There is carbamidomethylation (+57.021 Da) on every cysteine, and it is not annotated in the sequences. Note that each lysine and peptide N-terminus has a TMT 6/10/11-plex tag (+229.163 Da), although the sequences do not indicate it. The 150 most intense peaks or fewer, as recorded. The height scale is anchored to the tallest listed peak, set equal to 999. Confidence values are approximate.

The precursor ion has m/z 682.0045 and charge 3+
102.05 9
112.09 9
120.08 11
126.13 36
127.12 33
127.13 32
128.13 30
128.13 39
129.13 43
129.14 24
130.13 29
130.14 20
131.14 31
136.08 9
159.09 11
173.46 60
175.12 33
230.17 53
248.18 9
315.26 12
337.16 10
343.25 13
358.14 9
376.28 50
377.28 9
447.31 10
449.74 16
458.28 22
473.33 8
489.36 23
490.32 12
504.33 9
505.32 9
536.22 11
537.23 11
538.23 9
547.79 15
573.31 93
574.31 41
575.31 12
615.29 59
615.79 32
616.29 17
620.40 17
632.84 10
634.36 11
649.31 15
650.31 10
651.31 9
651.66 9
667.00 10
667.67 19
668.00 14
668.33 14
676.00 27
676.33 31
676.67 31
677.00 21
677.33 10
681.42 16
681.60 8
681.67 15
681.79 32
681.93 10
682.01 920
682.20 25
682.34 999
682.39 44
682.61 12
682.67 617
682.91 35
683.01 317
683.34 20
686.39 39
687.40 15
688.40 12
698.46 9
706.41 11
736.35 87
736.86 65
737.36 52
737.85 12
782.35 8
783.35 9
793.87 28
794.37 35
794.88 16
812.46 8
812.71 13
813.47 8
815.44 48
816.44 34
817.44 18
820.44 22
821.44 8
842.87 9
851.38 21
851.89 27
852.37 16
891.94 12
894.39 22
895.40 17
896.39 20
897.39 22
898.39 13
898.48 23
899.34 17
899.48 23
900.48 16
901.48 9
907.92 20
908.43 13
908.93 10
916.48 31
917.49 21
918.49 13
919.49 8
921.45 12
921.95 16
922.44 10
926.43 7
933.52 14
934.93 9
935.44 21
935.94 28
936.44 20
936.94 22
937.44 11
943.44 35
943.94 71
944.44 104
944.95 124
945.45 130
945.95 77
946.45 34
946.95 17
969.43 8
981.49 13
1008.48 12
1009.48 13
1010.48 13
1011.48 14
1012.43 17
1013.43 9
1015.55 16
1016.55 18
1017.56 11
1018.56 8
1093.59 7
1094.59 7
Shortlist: none found
Measured neutral mass: 2042.992 Da

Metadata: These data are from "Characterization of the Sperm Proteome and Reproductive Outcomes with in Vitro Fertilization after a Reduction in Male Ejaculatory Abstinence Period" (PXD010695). Sample from Homo sapiens. Recorded for this sample: material: sperm from semen; clinical group: normal. Protein digestion was performed with trypsin. Fragmentation was carried out by HCD, with Orbitrap Fusion as the instrument.